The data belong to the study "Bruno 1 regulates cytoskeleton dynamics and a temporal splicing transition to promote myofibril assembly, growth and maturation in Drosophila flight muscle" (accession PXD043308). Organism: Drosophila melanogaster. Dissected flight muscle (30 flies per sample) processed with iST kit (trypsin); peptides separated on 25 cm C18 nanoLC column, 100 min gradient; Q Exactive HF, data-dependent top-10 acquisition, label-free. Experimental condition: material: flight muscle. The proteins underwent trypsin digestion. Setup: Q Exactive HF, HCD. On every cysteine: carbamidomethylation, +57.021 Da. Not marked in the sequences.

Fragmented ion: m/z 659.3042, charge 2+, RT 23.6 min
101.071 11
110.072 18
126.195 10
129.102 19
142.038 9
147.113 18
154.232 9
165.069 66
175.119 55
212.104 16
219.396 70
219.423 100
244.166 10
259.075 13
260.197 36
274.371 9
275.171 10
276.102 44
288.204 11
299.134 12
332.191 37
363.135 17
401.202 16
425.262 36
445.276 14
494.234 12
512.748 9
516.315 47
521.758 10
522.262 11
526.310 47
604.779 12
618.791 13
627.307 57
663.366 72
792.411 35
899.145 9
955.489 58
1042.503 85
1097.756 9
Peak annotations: y1 at 175.12; y2 at 288.20; y3 at 425.26; y4 at 526.31; y5 at 663.37; y5++ at 332.19; y6 at 792.41; y8 at 1042.50; y8++ at 521.76; b2 at 276.10; b3 at 363.14; y8-H2O++ at 512.75; b2-CH4SO at 212.10; b2-NH3 at 259.08; b3-CH4SO at 299.13; parent-CH4SO++ at 627.31; imm Q at 101.07; imm H at 110.07; y8++ 13C at 522.26
Possible peptides:
1) M(ox)QSYEHTHLR | 0.99
Modifications: oxidation on M1
Formula: C55H84N18O18S
Calculated mass: 1316.5932 Da
Precursor error: +0.5 ppm
Explained intensity: 52%
Bonds covered: 8 of 9
Protein's organism: Drosophila melanogaster
Observed mass: 1316.594 Da
Order taken from the database: M1-Q2